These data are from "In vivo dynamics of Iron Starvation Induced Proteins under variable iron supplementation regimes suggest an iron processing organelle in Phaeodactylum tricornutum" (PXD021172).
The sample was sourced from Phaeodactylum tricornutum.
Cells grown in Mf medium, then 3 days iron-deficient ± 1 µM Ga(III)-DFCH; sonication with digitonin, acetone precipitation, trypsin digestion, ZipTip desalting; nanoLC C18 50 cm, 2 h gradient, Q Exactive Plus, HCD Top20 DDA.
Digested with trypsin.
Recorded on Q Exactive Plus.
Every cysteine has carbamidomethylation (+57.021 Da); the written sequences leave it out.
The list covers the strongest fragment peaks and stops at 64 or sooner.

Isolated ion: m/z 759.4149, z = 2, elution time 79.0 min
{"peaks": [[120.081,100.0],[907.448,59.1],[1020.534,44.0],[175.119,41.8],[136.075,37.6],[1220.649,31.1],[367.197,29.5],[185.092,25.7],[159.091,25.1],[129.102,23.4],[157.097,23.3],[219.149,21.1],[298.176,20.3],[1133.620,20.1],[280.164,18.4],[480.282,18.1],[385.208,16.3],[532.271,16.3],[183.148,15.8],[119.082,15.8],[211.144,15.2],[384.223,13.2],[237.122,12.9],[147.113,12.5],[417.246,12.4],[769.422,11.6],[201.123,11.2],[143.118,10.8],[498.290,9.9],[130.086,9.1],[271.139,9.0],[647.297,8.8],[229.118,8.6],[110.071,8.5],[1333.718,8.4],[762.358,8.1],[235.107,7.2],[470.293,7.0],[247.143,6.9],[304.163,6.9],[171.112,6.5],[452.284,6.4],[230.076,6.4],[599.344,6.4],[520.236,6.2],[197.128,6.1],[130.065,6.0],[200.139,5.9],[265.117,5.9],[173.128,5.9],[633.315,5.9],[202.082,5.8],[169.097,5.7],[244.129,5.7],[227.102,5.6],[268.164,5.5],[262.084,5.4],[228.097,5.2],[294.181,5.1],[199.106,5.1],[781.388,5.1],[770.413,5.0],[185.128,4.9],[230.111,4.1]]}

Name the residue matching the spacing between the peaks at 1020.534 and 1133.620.
Gap 113.086: leucine or isoleucine (L/I), residue mass 113.084.

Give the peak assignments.
175.119 [y1], 304.163 [y2], 417.246 [y3], 532.271 [y4], 647.297 [y5], 907.448 [y7], 1020.534 [y8], 1133.620 [y9], 1220.649 [y10], 1333.718 [y11], 185.092 [b2], 298.176 [b3], 385.208 [b4], 498.290 [b5], 280.164 [b3-H2O], 367.197 [b4-H2O], 480.282 [b5-H2O], 157.097 [a2], 470.293 [a5], 173.128 [internal LS-CO], 183.148 [internal PL-CO], 201.123 [internal LS], 211.144 [internal PL], 229.118 [internal ID], 120.081 [immonium F]

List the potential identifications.
SPLSLIFIDDLER (confident, 99%)

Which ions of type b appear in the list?
b2, b3, b4 and b5.

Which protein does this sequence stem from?
Vesicle-fusing ATPase (PHATRDRAFT_12620, B7G0L9), residues 389 to 401.

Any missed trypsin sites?
There are none.